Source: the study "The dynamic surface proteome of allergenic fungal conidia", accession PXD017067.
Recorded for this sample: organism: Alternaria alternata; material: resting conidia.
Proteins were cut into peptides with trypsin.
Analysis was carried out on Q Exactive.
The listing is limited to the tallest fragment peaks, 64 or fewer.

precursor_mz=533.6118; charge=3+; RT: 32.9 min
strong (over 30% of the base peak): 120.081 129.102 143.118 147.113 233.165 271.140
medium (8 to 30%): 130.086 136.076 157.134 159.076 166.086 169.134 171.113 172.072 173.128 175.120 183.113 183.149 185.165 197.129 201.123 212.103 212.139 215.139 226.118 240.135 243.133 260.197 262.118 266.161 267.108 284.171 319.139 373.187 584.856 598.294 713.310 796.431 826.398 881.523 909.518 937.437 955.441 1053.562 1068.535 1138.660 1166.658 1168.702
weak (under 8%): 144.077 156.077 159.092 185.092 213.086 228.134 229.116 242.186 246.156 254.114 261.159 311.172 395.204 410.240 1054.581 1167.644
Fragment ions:
mz,ion
147.11,y1
284.17,y2
271.14,y4^2
598.29,y5
826.40,y7
955.44,y8
1068.54,y9
261.16,b2
129.10,y1-H2O
130.09,y1-NH3
266.16,y2-H2O
395.20,y3-H2O
937.44,y8-H2O
233.17,a2
319.14,int. FNG
120.08,immonium F
Best candidate: IFNGVIEIDGQEHK
Assignment confidence: confident, 99%
Alternative assignments: none
Modifications: none | Elemental formula: C71H111N19O23 | Theoretical neutral mass: 1597.8100 Da | Mass error: +2.2 ppm | Intensity explained: 41% | Neutral mass: 1597.814 Da | Stretches of unproven order: I1-F2, N3-V5, I8-D9, Q11-E12